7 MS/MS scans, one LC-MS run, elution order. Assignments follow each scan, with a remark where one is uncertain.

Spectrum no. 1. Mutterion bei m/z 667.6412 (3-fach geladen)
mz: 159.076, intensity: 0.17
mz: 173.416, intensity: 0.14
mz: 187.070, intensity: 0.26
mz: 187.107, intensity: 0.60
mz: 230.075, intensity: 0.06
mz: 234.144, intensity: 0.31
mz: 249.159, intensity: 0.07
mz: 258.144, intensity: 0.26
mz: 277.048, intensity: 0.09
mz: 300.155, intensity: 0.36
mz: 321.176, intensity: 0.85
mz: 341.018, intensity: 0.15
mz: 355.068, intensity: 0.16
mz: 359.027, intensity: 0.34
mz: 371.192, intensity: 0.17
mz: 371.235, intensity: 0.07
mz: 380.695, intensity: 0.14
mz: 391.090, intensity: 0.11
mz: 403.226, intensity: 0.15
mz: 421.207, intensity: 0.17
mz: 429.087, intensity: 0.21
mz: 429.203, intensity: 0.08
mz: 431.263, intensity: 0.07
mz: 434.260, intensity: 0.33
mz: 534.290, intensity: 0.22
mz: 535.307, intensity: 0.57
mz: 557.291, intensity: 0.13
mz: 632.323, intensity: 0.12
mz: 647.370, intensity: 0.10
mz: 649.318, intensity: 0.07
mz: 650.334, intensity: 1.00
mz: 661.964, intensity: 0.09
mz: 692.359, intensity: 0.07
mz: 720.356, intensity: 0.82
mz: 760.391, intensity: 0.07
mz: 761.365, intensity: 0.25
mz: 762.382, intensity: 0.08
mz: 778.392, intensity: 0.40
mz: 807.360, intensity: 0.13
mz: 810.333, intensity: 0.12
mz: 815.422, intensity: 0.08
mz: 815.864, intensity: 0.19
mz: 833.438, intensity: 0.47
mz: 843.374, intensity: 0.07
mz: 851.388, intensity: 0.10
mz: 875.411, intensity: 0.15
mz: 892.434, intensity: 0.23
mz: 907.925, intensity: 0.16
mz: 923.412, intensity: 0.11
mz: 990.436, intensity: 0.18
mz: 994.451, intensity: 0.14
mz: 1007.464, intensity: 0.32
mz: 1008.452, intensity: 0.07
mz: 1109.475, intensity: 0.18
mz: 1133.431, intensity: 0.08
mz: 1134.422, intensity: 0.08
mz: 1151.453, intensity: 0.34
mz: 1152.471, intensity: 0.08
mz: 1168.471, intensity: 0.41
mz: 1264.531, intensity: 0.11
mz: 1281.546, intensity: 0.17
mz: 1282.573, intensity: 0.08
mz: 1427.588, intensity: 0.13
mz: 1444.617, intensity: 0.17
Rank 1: ADLAK(+58.01)YIC(+58.01)DNQDTISSK - 75%
Precursor neutral mass: 1999.902 Da
Marked peaks: y2 at 234.144; y3 at 321.176; y4 at 434.260; y5 at 535.307; y6 at 650.334; y7 at 778.392; y8 at 892.434; y9 at 1007.464; y10 at 1168.471; y12 at 1444.617; y13++ at 815.864; y14++ at 851.388; y15++ at 907.925; b2 at 187.070; b3 at 300.155; b4 at 371.192; b5 at 557.291; b6 at 720.356; b7 at 833.438; b8 at 994.451; b9 at 1109.475; y6-H2O at 632.323; y7-NH3 at 761.365; y7-H2O++ at 380.695; y8-NH3 at 875.411; y9-NH3 at 990.436; y10-NH3 at 1151.453; y11-NH3 at 1264.531; y12-NH3 at 1427.588; b7-H2O at 815.422; a2 at 159.076; a6 at 692.359; p-NH3+++ at 661.964; internal-DN at 230.075; internal-AK(+58.01) at 258.144; internal-C(+58.01)D at 277.048; internal-C(+58.01)DN at 391.090; internal-AK(+58.01)Y at 421.207; internal-LAK(+58.01)Y at 534.290

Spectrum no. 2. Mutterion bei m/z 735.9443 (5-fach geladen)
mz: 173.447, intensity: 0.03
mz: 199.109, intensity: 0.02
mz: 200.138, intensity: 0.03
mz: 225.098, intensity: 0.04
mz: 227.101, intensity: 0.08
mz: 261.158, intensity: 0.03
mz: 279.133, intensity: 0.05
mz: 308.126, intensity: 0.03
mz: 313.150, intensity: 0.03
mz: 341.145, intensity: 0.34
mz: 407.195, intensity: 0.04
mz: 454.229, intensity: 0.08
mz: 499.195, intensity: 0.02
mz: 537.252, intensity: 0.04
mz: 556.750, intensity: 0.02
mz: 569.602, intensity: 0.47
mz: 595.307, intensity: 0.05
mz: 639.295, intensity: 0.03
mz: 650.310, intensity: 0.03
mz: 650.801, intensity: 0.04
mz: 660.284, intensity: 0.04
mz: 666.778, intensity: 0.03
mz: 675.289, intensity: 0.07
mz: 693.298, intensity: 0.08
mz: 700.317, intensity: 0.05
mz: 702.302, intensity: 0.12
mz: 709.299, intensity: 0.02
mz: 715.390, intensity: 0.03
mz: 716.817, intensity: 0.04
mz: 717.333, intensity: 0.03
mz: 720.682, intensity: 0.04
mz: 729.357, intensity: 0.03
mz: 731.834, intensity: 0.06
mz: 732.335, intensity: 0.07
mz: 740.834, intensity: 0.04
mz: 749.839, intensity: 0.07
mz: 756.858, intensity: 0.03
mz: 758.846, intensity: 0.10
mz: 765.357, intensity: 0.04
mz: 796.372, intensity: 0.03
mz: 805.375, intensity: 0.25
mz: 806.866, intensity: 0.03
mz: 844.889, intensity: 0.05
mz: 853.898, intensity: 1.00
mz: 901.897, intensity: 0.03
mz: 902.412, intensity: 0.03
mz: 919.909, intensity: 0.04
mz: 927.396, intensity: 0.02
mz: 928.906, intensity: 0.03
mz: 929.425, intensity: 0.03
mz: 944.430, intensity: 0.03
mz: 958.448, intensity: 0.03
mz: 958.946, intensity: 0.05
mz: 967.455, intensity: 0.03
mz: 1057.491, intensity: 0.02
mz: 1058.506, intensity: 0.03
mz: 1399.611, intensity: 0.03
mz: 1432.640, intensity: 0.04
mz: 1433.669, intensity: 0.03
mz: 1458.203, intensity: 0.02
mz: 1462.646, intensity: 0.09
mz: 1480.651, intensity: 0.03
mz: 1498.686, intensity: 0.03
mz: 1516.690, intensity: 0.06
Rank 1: SHC(+58.01)IAEVEK(+162.05)DAIPENLPPLTADFAEDKDVC(+58.01)K - 70%
Precursor neutral mass: 3674.685 Da
Marked peaks: y2 at 308.126; y3 at 407.195; y5 at 650.310; y6 at 765.357; y9++ at 556.750; y12 at 1399.611; y12++ at 700.317; y13++ at 756.858; y14++ at 805.375; y14+++ at 537.252; y15++ at 853.898; y15+++ at 569.602; y17++ at 967.455; y19+++ at 720.682; b2 at 225.098; b4 at 499.195; b8 at 927.396; b10++ at 666.778; b11++ at 702.302; b12 at 1516.690; b12++ at 758.846; b15++ at 928.906; y14-H2O++ at 796.372; y15-H2O++ at 844.889; y17-H2O++ at 958.448; y17-NH3++ at 958.946; b11-H2O++ at 693.298; b12-H2O at 1498.686; b12-H2O++ at 749.839; b15-H2O++ at 919.909; p-H2O^5 at 732.335; internal-PE-CO at 199.109; internal-PE at 227.101; internal-PEN at 341.145; internal-IPEN at 454.229; internal-PPLTAD at 595.307

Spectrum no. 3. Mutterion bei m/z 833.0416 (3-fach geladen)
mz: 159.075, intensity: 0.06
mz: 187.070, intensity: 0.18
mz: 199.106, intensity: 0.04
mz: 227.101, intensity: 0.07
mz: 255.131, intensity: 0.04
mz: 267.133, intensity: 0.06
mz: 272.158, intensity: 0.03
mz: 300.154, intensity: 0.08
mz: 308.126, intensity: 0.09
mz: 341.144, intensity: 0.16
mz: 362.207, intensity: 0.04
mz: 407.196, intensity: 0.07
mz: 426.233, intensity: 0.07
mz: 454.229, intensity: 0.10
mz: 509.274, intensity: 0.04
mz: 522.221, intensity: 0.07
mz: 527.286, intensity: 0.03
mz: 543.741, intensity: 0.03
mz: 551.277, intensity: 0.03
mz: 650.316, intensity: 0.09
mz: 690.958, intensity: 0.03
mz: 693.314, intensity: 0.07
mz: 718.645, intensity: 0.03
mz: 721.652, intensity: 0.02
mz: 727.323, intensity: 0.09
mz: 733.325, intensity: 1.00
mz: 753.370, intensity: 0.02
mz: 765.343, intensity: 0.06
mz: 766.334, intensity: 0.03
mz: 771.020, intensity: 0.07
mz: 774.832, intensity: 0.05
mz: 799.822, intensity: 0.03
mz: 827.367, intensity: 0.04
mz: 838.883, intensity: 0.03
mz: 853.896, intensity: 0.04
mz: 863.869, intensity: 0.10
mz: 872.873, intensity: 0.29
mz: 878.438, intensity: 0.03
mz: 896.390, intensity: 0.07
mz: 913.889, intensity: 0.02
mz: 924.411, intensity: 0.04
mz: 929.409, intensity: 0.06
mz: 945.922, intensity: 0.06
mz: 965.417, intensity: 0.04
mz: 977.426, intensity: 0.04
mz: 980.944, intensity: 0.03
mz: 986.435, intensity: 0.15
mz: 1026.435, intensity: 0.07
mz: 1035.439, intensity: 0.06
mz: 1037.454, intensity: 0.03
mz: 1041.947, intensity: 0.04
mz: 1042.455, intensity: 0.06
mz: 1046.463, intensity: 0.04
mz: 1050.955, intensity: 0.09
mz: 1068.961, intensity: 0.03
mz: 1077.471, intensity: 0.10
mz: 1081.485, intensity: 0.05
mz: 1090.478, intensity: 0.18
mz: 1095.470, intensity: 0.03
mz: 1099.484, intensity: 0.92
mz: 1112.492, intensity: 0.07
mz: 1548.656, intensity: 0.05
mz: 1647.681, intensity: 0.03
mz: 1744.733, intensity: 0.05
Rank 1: DAIPENLPPLTADFAEDKDVC(+58.01)K plus a calcium ion in place of two protons (+37.947 Da), site not determined - 90%
Precursor neutral mass: 2496.103 Da
Marked peaks: y2 at 308.126; y3 at 407.196; y4 at 522.221; y5 at 650.316; y6 at 765.343; y8 at 965.417; y9 at 1112.492; y14 at 1647.681; y15 at 1744.733; y15++ at 872.873; y16++ at 929.409; y17++ at 986.435; y18++ at 1050.955; y19++ at 1099.484; y19+++ at 733.325; y20+++ at 771.020; b2 at 187.070; b3 at 300.154; b7 at 753.370; y9-NH3 at 1095.470; y15-H2O++ at 863.869; y17-H2O++ at 977.426; y18-H2O++ at 1041.947; y18-NH3++ at 1042.455; y19-H2O++ at 1090.478; b19-NH3++ at 1037.454; a2 at 159.075; a3 at 272.158; p-NH3+++ at 827.367; internal-PE-CO at 199.106; internal-PE at 227.101; internal-PEN at 341.144; internal-IPEN at 454.229; internal-PENLP at 551.277

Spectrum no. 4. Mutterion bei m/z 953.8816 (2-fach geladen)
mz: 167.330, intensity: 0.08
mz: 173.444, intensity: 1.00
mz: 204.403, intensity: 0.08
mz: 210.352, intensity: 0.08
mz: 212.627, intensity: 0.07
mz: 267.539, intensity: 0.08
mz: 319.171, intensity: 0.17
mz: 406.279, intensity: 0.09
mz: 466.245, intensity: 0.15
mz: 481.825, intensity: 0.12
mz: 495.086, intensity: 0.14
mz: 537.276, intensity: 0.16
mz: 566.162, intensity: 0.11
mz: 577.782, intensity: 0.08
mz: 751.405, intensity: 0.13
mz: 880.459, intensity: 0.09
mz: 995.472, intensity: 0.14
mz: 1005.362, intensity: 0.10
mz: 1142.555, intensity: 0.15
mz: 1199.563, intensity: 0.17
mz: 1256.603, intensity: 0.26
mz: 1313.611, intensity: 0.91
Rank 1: N(+0.98)GC(+58.01)C(+58.01)VGGGFDETLAFSGR - 90%
Precursor mass error: -1.2 ppm
Cleavages seen: 11 of 17
Precursor neutral mass: 1905.749 Da
Marked peaks: y3 at 319.171; y4 at 466.245; y5 at 537.276; y7 at 751.405; y8 at 880.459; y9 at 995.472; y10 at 1142.555; y11 at 1199.563; y12 at 1256.603; y13 at 1313.611; b4 at 495.086

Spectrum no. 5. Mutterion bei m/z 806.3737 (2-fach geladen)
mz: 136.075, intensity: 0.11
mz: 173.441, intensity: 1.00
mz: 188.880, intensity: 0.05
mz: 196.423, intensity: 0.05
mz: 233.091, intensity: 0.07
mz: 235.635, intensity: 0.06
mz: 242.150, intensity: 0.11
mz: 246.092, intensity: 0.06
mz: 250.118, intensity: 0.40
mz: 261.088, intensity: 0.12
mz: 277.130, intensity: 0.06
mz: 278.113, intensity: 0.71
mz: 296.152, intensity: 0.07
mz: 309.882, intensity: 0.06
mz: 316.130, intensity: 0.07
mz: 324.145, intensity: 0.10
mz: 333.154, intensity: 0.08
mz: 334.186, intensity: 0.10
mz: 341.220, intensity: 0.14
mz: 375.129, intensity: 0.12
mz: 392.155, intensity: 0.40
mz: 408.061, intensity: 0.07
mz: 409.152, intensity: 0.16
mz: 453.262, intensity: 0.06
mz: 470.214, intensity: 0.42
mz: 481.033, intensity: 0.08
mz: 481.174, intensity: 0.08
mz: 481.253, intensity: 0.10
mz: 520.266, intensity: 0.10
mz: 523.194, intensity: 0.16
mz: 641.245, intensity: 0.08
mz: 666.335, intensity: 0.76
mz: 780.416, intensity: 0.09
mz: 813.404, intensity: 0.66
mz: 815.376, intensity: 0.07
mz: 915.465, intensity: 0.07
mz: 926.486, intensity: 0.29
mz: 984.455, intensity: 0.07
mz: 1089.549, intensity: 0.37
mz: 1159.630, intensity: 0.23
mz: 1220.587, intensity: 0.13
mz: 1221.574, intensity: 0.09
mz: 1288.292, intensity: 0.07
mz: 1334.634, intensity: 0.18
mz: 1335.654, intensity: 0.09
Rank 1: NYNMYIFPVHWQ - 99%
Precursor mass error: -0.7 ppm
Cleavages seen: 8 of 11
Precursor neutral mass: 1610.733 Da
Marked peaks: y2 at 333.154; y3 at 470.214; y5 at 666.335; y6 at 813.404; y7 at 926.486; y8 at 1089.549; y9 at 1220.587; y10 at 1334.634; b2 at 278.113; b3 at 392.155; b4 at 523.194; y2-NH3 at 316.130; b2-NH3 at 261.088; b3-NH3 at 375.129; a2 at 250.118; internal-NM at 246.092; internal-HW-CO at 296.152; internal-HW at 324.145; internal-PVH at 334.186; internal-YNM at 409.152; internal-FPVH at 481.253; internal-PVHW at 520.266; immonium Y at 136.075

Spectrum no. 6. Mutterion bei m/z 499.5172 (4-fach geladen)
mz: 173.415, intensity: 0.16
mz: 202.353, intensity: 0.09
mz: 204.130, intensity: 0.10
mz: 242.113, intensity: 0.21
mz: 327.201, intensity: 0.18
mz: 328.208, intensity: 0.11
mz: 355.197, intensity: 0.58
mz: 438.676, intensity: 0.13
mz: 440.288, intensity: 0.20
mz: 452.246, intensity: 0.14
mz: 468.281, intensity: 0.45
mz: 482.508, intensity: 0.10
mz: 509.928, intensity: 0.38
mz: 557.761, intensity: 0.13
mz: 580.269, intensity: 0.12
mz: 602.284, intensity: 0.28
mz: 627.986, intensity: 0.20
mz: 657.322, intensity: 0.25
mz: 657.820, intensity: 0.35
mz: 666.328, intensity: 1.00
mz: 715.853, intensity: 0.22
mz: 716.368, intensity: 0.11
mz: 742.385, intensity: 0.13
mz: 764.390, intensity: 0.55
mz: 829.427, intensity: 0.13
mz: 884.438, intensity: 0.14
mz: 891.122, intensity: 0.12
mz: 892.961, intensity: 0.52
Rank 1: LPSGLPVSLLTLYLDNNK with a calcium ion in place of two protons (+37.947 Da) (unlocalised) - 40%
Precursor neutral mass: 1994.040 Da
Marked peaks: y11++ at 666.328; y13++ at 764.390; y16++ at 892.961; b4 at 355.197; b5 at 468.281; y9-NH3++ at 557.761; y11-H2O++ at 657.322; y11-NH3++ at 657.820; y16-NH3++ at 884.438; a4 at 327.201; a5 at 440.288; internal-PSG at 242.113; internal-PSGLP at 452.246

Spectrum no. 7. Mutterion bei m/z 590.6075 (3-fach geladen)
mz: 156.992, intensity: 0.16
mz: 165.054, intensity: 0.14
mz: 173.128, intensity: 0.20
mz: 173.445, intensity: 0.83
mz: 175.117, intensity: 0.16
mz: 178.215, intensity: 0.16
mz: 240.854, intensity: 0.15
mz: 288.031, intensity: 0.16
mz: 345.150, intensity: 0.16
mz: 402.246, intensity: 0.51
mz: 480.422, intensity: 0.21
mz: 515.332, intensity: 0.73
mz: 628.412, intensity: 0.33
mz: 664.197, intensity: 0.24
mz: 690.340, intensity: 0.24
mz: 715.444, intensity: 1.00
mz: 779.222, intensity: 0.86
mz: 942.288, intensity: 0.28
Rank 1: (+27.99)-M(+15.99)PC(+58.01)TEDYLSLILNR - 45%; alternatively M(+15.99)PC(+58.01)T(+27.99)EDYLSLILNR - 25%; alternatively (+27.99)-MP(+15.99)C(+58.01)TEDYLSLILNR - 15%
The fragments leave the site open.
Precursor neutral mass: 1768.801 Da
Marked peaks (top candidate): y1 at 175.117; y3 at 402.246; y4 at 515.332; y5 at 628.412; y6 at 715.444; b5 at 664.197; b6 at 779.222; b7 at 942.288

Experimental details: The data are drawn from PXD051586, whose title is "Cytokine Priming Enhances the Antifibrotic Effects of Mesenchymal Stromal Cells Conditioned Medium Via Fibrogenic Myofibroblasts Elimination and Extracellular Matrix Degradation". The origin of the sample is Homo sapiens. The study tests whether conditioned medium from human adipose-derived mesenchymal stromal cells promotes fibrosis resolution in vitro, and whether cytokine priming of the cells enhances this effect. The secreted proteome of resting and cytokine-primed stromal cell conditioned medium from four donors was profiled by label-free LC-MS/MS. Sample details: strain: adipose-derived mesenchymal stromal cells; material: conditioned medium; treatment: none (resting); extract: proteins retained on 3 kDa filter. Protease: trypsin. The spectra were recorded on Orbitrap Fusion.